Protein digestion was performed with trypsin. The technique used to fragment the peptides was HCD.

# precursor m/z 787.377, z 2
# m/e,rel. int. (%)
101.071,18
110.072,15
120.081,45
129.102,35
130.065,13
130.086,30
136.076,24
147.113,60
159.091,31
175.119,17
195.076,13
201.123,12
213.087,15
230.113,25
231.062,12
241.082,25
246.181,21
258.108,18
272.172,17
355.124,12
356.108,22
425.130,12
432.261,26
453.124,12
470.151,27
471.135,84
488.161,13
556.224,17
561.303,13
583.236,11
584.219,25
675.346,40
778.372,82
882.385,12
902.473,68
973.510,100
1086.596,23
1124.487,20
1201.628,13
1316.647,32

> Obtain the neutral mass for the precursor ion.
1572.739 Da; that is (m/z − 1.00728) times 2.

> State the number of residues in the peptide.
A total of 13 residues.

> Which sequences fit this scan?
QEDDLANINQ(deam)WVK
Assignment confidence: 0.95

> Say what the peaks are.
973.510 is y8+, 471.135 is b4-NH3+, 778.372 is parent-H2O++, 902.473 is y7+, 147.113 is y1+, 675.346 is y5+, 129.102 is y1-H2O+, 1316.647 is y11+, 159.091 is W immonium, 130.086 is y1-NH3+, 470.151 is b4-H2O+, 432.261 is y3+, 241.082 is b2-NH3+, 584.219 is b5-NH3+, 230.113 is a2+, 1086.596 is y9+, 356.108 is b3-NH3+, 246.181 is y2+, 1124.487 is b10-H2O+, 101.071 is a1+, 258.108 is b2+, 561.303 is y4+, 488.161 is b4+, 1201.628 is y10+, 882.385 is b8-NH3+, 231.062 is int. DD, 355.124 is b3-H2O+, 583.236 is b5-H2O+

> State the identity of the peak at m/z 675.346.
That peak, m/z 675.346, is y5+: the last 5 residues (NQWVK), charge 1+.

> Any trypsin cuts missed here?
Count: 0.

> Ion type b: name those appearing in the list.
b2 and b4.

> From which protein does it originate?
Alpha-2-antiplasmin (SERPINF2, P08697), residues 197 to 209.